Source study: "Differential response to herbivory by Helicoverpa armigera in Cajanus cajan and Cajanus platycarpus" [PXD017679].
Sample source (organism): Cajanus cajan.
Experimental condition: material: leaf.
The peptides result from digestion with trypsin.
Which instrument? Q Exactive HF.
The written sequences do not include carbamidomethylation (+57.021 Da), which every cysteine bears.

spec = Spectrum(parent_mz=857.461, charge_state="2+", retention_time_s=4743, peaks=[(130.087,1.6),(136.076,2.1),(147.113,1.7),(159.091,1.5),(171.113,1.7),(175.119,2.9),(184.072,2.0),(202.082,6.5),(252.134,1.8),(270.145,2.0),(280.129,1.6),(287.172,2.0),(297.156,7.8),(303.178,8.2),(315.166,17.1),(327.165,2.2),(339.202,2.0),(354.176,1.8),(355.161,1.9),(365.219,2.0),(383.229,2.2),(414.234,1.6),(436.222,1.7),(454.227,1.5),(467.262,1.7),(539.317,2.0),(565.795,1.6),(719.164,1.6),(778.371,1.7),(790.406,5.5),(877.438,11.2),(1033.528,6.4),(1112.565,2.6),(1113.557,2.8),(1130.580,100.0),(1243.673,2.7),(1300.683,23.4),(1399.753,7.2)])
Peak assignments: y11 at 1130.58 | y13 at 1300.68 | b3 at 315.17 | y8 at 877.44 | y2 at 303.18 | b3-H2O at 297.16 | y14 at 1399.75 | b2 at 202.08 | y10 at 1033.53 | y7 at 790.41 | y1 at 175.12 | y11-NH3 at 1113.56 | y12 at 1243.67 | y11-H2O at 1112.57 | b2-H2O at 184.07 | a3 at 287.17 | int. GL at 171.11 | y11++ at 565.80 | b4 at 414.23 | b5-NH3 at 454.23
Possible sequences:
1) NSLVGLPGVSGLSTEQR	0.99
Chemical formula: C72H124N22O26; Share of listed intensity explained: 87%; Bonds covered: 10 of 16; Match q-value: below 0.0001; Residues whose order the peaks leave open: N1-S2, G8-V9, G11-E15